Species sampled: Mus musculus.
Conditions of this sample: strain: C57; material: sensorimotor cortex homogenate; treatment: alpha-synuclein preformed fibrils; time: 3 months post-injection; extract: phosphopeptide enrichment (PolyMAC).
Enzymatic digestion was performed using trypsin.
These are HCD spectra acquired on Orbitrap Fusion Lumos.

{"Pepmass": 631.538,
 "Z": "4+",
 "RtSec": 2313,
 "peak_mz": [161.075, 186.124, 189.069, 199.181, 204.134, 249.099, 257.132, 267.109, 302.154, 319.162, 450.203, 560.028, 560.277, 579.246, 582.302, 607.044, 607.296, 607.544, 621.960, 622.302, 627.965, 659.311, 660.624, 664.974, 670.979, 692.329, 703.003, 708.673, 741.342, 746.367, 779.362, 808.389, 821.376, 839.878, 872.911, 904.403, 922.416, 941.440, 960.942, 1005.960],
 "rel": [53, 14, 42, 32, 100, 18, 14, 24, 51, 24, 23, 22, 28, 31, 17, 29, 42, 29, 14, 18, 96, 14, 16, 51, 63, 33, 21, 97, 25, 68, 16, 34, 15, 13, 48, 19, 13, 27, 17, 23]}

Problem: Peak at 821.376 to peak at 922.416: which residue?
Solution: The difference is 101.040, which corresponds to threonine (T), residue mass 101.048.

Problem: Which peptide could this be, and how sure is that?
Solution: GMIIEHEGDRPAS(ph)KTEIEMDGK, 90%; else GMIIEHEGDRPASKT(ph)EIEMDGK, 10%
Localization is not certain.

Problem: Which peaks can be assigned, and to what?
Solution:
a2	161.075
y2-H2O	186.124
b2	189.069
y2	204.134
int EH-H2O	249.099
int EH	267.109
b3	302.154
y3	319.162
y4	450.203
y10-H3PO4(2+)	560.277
y5	579.246
prec-H3PO4(4+)	607.044
prec-H3PO4(4+)+i	607.296
prec-H3PO4(4+)+2i	607.544
y17(3+)	660.624
y6	692.329
y15-H3PO4(2+)	808.389
y7	821.376
y16-H3PO4(2+)	872.911
y8-H2O	904.403
y8	922.416
y17-H3PO4(2+)	941.440
y18-H3PO4(2+)	1005.960

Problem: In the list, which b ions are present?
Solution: b2 and b3.

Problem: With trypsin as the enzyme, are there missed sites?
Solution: No cut occurred after K14, so the count is 1.

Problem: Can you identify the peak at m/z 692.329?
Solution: m/z 692.329 is identified as y6, representing the last 6 residues (IEMDGK), charge 1+.

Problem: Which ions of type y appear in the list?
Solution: y2, y3, y4, y5, y6, y7, y8 and y17.